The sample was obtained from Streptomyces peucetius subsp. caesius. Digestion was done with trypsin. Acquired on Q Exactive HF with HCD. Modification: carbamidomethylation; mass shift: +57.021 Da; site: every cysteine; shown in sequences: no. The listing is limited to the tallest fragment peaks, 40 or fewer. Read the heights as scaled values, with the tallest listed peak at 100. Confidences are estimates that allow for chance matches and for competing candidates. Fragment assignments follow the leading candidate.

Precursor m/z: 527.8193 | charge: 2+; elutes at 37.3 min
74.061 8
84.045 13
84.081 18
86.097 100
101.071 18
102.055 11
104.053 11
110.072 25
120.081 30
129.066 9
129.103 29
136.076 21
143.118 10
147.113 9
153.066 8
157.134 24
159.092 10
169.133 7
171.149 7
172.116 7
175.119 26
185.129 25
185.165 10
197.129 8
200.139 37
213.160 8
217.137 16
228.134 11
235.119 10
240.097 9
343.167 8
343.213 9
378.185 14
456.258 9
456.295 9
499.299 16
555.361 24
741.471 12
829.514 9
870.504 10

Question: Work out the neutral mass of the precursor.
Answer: 1053.624 Da; that is (m/z − 1.00728) times 2.

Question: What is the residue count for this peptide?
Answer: The peptide is 10 residues long.

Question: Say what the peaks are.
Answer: 175.119 (y_1 +R) | 343.213 (y_3 +AP) | 456.295 (y_4 +L) | 555.361 (y_5 +V) | 741.471 (y_7 +SV) | 870.504 (y_8 +E) | 185.129 (b_2 +LA) | 157.134 (a_2) | 84.045 (Imm-E-H2O) | 86.097 (Imm-L/I) | 102.055 (Imm-E)

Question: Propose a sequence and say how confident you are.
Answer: LAESVVLAPR
Match confidence: 0.99

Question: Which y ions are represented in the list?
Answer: y1, y3, y4, y5, y7 and y8.

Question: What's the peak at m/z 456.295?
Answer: The peak at m/z 456.295 comes from y_4, that is, the last 4 residues (LAPR), charge 1+.